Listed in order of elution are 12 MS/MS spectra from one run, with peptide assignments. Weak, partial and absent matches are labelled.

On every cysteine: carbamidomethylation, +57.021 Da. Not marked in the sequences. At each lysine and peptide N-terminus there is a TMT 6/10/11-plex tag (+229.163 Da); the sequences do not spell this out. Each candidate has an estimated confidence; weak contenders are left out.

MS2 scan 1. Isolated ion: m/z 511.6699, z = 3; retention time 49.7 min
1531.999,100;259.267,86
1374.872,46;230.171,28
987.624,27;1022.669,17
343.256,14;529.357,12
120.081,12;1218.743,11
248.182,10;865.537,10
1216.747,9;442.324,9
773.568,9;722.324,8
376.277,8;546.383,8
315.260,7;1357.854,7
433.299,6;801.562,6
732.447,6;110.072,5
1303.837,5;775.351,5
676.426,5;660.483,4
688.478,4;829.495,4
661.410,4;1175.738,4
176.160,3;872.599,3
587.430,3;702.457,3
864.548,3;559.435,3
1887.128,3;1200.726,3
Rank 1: KTLADLGK
ID confidence: 99%
Matched peaks: tag ion at 230.171, y1 at 376.277, y2 at 433.299, y3-NH3 at 529.357, y3 at 546.383, a1 at 559.435, b1 at 587.430, a2 at 660.483, y4 at 661.410, b2 at 688.478, y5 at 732.447, a3 at 773.568, b3 at 801.562, b4 at 872.599, b5 at 987.624

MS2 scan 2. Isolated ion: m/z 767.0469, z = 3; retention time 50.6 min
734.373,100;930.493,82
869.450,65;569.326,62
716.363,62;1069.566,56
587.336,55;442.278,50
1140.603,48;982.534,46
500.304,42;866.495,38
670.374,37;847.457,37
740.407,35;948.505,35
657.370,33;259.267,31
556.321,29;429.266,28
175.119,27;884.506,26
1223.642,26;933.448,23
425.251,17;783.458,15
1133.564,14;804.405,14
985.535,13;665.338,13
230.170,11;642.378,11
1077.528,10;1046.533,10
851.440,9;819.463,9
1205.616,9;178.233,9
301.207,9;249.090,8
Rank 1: AQASM(diox)LTMASLEM(ox)TNPAVR
ID confidence: 50%
Also possible: AQASMLTM(diox)ASLEM(ox)TNPAVR (40%)
Matched peaks, taking the likeliest candidate: y1 at 175.119, tag ion at 230.170, b1 at 301.207, y4-NH3 at 425.251, b2 at 429.266, y4 at 442.278, b3 at 500.304, y5 at 556.321, b4-H2O at 569.326, b4 at 587.336, y6 at 657.370, y7-CH4SO at 740.407, y7 at 804.405, y8-CH4SO at 869.450, y8 at 933.448, y9-CH4SO at 982.534, y9 at 1046.533, y10-CH4SO at 1069.566, b8-H2O at 1077.528, y10 at 1133.564, y11-CH4SO at 1140.603

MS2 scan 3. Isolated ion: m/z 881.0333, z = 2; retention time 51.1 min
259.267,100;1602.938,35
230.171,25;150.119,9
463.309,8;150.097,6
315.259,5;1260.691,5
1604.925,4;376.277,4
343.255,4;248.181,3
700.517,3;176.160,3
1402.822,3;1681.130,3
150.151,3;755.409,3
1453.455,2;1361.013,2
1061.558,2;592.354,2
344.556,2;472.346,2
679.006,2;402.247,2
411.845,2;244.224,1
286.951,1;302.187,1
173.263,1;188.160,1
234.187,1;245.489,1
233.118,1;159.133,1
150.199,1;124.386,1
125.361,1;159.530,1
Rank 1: LKGTFYESK via the M+1 peak
ID confidence: 90%
Matched peaks: tag ion at 230.171, a1 at 315.259, b1 at 343.255, y1 at 376.277, y2 at 463.309, y3 at 592.354, b2 at 700.517, y4 at 755.409

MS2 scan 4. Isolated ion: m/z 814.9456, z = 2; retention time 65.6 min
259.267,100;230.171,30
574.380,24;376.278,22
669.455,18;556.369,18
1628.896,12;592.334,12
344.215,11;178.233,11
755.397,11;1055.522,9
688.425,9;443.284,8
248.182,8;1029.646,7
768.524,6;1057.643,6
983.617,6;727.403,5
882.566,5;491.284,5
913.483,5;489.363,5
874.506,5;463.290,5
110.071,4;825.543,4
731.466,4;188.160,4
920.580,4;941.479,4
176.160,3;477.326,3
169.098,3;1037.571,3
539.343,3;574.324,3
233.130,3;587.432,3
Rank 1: NFTYWNPTK
ID confidence: 99%
Matched peaks: tag ion at 230.171, b1 at 344.215, y1 at 376.278, a2 at 463.290, y2 at 477.326, b2 at 491.284, y3-H2O at 556.369, b3-H2O at 574.324, y3 at 574.380, b3 at 592.334, y4 at 688.425, a4 at 727.403, b4 at 755.397, y5 at 874.506, a5 at 913.483, b5 at 941.479, y6 at 1037.571, b6 at 1055.522, parent at 1628.896

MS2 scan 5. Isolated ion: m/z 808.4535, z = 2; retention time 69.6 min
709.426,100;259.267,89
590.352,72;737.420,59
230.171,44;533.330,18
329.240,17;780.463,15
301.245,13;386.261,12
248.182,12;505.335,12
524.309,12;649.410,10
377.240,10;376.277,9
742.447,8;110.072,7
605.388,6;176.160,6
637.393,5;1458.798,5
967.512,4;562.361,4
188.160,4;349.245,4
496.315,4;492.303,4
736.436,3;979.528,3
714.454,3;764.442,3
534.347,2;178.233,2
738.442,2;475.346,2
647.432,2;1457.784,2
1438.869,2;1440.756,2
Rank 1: FFITNN(deam)SSVK
ID confidence: 90%
Matched peaks: tag ion at 230.171, a1 at 349.245, y1 at 376.277, b1 at 377.240, y2 at 475.346, a2 at 496.315, b2 at 524.309, b3 at 637.393, y4 at 649.410, b4 at 738.442, y5 at 764.442, b6 at 967.512, y7 at 979.528

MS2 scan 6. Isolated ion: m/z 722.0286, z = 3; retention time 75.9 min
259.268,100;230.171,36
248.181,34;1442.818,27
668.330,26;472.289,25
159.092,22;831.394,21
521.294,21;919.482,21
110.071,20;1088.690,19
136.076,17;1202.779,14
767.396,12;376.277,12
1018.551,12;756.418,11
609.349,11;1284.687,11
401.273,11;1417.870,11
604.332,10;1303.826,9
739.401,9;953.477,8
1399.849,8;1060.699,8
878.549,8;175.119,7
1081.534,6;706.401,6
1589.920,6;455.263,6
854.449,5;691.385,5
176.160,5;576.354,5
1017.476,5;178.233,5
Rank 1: YQM(ox)YWQVYFHPVTR via the M+1 peak
ID confidence: 99%
Matched peaks: imm(H) at 110.071, imm(Y) at 136.076, imm(W) at 159.092, y1 at 175.119, tag ion at 230.171, y4-NH3 at 455.263, y4 at 472.289, b2 at 521.294, b3-CH4SO at 604.332, y5 at 609.349, b3 at 668.330, y6 at 756.418, b4-CH4SO at 767.396, b4 at 831.394, y7 at 919.482, b5-CH4SO at 953.477, b5 at 1017.476, y8 at 1018.551, b6-CH4SO at 1081.534

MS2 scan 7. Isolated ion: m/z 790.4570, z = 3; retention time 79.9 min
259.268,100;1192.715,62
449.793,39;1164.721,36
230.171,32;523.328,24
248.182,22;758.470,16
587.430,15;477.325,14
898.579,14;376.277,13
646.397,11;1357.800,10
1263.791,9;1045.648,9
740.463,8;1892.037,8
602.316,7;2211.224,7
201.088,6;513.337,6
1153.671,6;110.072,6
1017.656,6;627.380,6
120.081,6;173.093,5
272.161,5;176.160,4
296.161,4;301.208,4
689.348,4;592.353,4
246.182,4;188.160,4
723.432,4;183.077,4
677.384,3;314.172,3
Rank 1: AWDSITAFGQLKDTK via the M+1 peak
ID confidence: 90%
Matched peaks: imm(F) at 120.081, tag ion at 230.171, b1 at 301.208, y1 at 376.277, y2 at 477.325, y3 at 592.353, b3 at 602.316, b4 at 689.348, b13 at 1892.037

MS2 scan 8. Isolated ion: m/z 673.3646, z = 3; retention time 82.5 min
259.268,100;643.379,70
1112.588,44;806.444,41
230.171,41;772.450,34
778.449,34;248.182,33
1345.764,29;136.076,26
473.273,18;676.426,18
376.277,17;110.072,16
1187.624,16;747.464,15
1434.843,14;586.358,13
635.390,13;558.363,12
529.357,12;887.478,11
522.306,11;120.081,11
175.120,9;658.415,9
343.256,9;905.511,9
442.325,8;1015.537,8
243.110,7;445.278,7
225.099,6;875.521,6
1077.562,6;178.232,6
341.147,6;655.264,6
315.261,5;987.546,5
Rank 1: GWIGYVPQDHLLFSR via the M+1 peak
ID confidence: 99%
Matched peaks: imm(H) at 110.072, imm(F) at 120.081, imm(Y) at 136.076, y1 at 175.120, tag ion at 230.171, internal PQD at 341.147, a2 at 445.278, b2 at 473.273, y4 at 522.306, a3 at 558.363, b3 at 586.358, y5 at 635.390, b4 at 643.379, y6 at 772.450, a5 at 778.449, b5 at 806.444, y7 at 887.478, b6 at 905.511, y8 at 1015.537, y9 at 1112.588

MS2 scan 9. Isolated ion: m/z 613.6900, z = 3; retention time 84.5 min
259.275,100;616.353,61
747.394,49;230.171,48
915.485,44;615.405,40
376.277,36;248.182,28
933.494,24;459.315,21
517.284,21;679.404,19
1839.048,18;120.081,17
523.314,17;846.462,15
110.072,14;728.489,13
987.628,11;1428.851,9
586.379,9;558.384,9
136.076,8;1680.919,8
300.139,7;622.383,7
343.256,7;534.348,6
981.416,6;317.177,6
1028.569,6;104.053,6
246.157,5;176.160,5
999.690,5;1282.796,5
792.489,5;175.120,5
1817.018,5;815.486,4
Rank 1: SAEVMVSILGVM(ox)K via the M+1 peak
ID confidence: 99%
Matched peaks: imm(M) at 104.053, tag ion at 230.171, y1 at 376.277, y2-CH4SO at 459.315, b3 at 517.284, y2 at 523.314, y3-CH4SO at 558.384, y4-CH4SO at 615.405, b4 at 616.353, y3 at 622.383, y4 at 679.404, y5-CH4SO at 728.489, b5 at 747.394, y5 at 792.489, b6 at 846.462, b7-H2O at 915.485, b7 at 933.494, b8-H2O at 1028.569

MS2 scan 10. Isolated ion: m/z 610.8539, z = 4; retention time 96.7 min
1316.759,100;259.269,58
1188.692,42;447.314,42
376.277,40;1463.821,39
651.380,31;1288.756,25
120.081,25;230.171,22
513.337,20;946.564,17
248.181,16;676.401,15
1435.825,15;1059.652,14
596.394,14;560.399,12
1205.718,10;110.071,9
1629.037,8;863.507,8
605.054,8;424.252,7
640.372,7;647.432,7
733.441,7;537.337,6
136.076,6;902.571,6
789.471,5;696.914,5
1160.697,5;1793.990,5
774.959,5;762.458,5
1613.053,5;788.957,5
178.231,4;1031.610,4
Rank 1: TKEEIEQFLTDSLAK via the M+1 peak
ID confidence: 90%
Matched peaks: imm(F) at 120.081, tag ion at 230.171, y1 at 376.277, y2 at 447.314, y3 at 560.399, y4 at 647.432, y5 at 762.458, b9(2+) at 788.957, y6 at 863.507, b4 at 946.564, b5 at 1059.652, a6 at 1160.697, b6 at 1188.692, a7 at 1288.756, b7 at 1316.759, a8 at 1435.825, b8 at 1463.821

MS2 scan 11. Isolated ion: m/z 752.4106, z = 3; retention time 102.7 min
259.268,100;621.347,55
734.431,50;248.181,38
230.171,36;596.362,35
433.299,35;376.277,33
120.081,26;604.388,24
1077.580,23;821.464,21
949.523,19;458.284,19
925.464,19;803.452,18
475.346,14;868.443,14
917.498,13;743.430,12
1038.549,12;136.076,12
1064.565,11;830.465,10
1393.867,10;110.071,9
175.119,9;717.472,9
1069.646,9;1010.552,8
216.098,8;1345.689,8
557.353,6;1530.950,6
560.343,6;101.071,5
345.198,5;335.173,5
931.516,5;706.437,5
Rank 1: DLYISQQLFSSFYGK via the M+1 peak
ID confidence: 99%
Matched peaks: imm(Q) at 101.071, imm(F) at 120.081, imm(Y) at 136.076, internal SQ at 216.098, tag ion at 230.171, b1 at 345.198, y1 at 376.277, y2 at 433.299, b2 at 458.284, y3 at 596.362, b3 at 621.347, a4 at 706.437, b4 at 734.431, y4 at 743.430, b5-H2O at 803.452, b5 at 821.464, y5 at 830.465, y6 at 917.498, b6-H2O at 931.516, b6 at 949.523, y7 at 1064.565, b7 at 1077.580

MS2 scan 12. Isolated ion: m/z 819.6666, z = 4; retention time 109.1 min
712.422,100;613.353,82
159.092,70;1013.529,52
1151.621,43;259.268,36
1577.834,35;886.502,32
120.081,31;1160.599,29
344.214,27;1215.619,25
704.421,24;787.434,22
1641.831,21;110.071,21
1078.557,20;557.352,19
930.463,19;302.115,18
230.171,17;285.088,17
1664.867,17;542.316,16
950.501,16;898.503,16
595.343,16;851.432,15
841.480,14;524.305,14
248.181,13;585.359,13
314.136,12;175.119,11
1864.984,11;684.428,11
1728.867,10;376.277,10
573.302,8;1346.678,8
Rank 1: NPTAVWDFWSLSPESLHQVTILM(ox)SDR via the M+1 peak
ID confidence: 99%
Matched peaks: imm(H) at 110.071, imm(F) at 120.081, imm(W) at 159.092, y1 at 175.119, tag ion at 230.171, internal WD at 302.115, internal SPE at 314.136, b1 at 344.214, b3-H2O at 524.305, b3 at 542.316, y5-CH4SO at 573.302, a4 at 585.359, b4-H2O at 595.343, b4 at 613.353, a5 at 684.428, b5 at 712.422, y7-CH4SO at 787.434, y7 at 851.432, y8-CH4SO at 886.502, b6 at 898.503, y8 at 950.501, b7 at 1013.529, y9 at 1078.557, y10-CH4SO at 1151.621, b8 at 1160.599, y10 at 1215.619, b9 at 1346.678, y14-CH4SO at 1577.834, y14 at 1641.831, y15-CH4SO at 1664.867, y15 at 1728.867, y17-CH4SO at 1864.984

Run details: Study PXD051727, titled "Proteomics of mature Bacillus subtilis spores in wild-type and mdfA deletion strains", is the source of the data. Sample organism: Bacillus subtilis PY79. The sample: strain: PY79; material: mature spores; extract: high pH reversed-phase peptide fraction; fraction: 7. Proteolysis: trypsin. MS used: Orbitrap Fusion.